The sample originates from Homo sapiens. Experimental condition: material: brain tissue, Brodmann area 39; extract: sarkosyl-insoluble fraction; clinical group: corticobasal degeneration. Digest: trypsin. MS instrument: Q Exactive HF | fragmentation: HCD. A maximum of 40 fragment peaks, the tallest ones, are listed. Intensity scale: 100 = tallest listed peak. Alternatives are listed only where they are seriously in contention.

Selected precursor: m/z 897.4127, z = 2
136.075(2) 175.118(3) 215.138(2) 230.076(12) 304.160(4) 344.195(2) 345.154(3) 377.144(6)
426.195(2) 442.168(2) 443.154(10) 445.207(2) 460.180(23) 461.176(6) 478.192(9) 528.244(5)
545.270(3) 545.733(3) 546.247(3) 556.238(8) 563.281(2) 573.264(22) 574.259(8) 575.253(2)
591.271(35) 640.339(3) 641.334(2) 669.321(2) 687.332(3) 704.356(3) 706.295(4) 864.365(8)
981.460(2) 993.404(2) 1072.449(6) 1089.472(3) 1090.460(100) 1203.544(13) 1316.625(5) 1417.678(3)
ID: no confident match
Observed mass: 1792.811 Da